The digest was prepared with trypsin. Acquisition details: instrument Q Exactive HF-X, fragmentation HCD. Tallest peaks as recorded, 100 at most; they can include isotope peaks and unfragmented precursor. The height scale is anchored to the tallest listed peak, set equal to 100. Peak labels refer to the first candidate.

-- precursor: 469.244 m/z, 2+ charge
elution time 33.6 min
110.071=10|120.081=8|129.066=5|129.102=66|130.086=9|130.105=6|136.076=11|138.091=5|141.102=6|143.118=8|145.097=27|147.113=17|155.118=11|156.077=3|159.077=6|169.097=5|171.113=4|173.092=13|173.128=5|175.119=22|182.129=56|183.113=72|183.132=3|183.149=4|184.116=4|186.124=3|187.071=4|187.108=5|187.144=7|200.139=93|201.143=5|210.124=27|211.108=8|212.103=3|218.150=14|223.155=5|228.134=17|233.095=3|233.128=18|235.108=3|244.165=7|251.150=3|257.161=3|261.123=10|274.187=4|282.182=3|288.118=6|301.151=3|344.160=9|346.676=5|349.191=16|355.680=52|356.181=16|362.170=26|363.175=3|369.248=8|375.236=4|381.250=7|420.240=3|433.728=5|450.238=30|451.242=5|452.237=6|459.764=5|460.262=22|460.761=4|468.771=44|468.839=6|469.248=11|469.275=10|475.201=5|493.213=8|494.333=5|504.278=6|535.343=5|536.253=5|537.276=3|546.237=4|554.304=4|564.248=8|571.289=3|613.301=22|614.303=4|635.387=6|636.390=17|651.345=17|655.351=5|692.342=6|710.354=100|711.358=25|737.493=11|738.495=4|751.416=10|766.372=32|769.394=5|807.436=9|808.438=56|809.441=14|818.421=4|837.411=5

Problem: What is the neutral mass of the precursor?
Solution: It is 936.473 Da, since (m/z − 1.00728) × 2 gives that value.

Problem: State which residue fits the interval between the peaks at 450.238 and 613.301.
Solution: The spacing comes out at 163.063. That corresponds to tyrosine (Y), residue mass 163.063.

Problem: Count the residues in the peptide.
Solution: It has 8 residues.

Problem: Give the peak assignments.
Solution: y_1-18 (129.102) | y_1-17 (130.086) | y_1-18 M+1 (130.105) | Imm-Y (136.076) | y_1 (147.113) | a_2 (200.139) | a_2 M+1 (201.143) | b_2-18 (210.124) | b_2-17 (211.108) | y_2 (218.150) | b_2 (228.134) | PYT-18 internal (344.160) | y_6-18^2 (346.676) | y_3 (349.191) | y_6^2 (355.680) | y_6^2 M+1 (356.181) | PYT internal (362.170) | PYT internal M+1 (363.175) | y_4 (450.238) | y_4 M+1 (451.242) | PYTM internal (493.213) | PYTMA internal (564.248) | b_5-18 (571.289) | y_5 (613.301) | y_5 M+1 (614.303) | y_6-18 (692.342) | y_6 (710.354) | y_6 M+1 (711.358)

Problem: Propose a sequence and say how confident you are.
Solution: QVPYTMAK (confident)
Further peaks fit a co-eluting peptide: TADFETVR, 2+, precursor 469.73. Ions: b_2 (173.092) | y_1 (175.119) | y_2 (274.187) | b_3 (288.118) | y_3 (375.236) | y_4 (504.278) | y_5 (651.345) | y_6 (766.372) | y_7 (837.411)